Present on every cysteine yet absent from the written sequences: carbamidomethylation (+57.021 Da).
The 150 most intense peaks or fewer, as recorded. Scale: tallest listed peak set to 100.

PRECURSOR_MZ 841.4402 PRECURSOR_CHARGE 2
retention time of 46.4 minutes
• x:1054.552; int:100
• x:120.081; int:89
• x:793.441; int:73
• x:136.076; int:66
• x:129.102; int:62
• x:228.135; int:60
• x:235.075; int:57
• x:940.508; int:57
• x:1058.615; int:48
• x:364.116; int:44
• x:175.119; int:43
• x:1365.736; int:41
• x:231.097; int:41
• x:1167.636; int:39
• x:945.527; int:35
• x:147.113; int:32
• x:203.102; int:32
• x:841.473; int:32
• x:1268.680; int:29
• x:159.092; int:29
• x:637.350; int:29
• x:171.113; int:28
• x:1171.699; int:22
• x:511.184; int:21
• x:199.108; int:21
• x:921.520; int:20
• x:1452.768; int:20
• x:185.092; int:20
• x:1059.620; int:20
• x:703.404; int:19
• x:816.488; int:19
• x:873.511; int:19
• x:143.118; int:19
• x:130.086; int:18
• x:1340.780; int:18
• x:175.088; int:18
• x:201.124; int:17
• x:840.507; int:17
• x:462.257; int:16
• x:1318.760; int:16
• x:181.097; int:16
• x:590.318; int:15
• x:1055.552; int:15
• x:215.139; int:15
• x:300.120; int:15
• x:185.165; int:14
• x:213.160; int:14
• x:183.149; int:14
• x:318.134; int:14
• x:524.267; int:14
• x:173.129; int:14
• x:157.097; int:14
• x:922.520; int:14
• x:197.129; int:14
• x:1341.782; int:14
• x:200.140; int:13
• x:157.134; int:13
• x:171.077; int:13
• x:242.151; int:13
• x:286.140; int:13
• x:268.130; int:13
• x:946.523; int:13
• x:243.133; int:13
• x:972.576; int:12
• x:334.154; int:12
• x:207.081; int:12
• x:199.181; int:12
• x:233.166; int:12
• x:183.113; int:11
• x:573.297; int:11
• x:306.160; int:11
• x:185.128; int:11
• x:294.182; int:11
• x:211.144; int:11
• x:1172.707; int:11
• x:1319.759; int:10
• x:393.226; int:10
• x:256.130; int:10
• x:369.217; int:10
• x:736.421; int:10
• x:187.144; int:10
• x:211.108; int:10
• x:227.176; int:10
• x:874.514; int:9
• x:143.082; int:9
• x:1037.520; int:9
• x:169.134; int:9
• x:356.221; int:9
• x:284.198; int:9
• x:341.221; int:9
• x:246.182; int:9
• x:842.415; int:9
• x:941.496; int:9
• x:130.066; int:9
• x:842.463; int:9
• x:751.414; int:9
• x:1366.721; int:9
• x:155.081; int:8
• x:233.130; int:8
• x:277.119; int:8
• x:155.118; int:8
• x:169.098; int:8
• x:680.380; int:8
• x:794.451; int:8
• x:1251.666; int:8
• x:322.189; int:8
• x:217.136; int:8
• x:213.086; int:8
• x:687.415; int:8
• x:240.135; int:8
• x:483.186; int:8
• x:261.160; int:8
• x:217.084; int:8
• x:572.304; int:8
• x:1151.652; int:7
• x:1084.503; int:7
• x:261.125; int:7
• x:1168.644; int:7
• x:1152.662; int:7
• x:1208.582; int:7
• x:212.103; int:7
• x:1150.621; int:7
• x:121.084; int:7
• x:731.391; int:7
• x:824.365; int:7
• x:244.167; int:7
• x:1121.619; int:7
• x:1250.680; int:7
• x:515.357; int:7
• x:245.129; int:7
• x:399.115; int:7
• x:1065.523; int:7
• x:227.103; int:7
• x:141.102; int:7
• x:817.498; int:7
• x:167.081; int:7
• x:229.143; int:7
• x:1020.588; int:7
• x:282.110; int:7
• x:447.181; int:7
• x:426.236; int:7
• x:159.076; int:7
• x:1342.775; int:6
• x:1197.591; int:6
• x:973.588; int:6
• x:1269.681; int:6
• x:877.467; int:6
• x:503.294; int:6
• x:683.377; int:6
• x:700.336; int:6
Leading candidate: M(+15.99)SEFIIELLQSEVK
Estimated probability: 0.99
Formula: C75H124N16O25S; Precursor mass error: +0.8 ppm; Cleavages seen: 11 of 13; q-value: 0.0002; Order not fixed by the main ion series: M1-S2, S11-E12
What each peak is: 120.081 [imm. F], 129.102 [y1-H2O], 235.075 [b2], 1058.615 [y9], 364.116 [b3], 945.527 [y8], 147.113 [y1], 1171.699 [y10], 511.184 [b4], 1059.620 [y9 13C], 703.404 [y6], 816.488 [y7], 130.086 [y1-NH3], 462.257 [y4], 1318.760 [y11], 590.318 [y5], 300.120 [b3-CH4SO], 171.077 [b2-CH4SO], 946.523 [y8 13C], 207.081 [a2], 573.297 [y5-NH3], 1172.707 [y10 13C], 1319.759 [y11 13C], 356.221 [IIE internal], 246.182 [y2], 572.304 [y5-H2O], 121.084 [imm. F 13C], 817.498 [y7 13C]
Further peaks fit a co-eluting peptide: LNIPSALVSVGDVIGVK/2 at m/z 841.00, with 228.135 [b2], 341.221 [b3], 515.357 [y5], 873.511 [y9], 972.576 [y10], 1340.780 [y14]

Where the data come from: Digestion protease: trypsin. The measurements used Q Exactive HF as the mass spectrometer and HCD for fragmentation.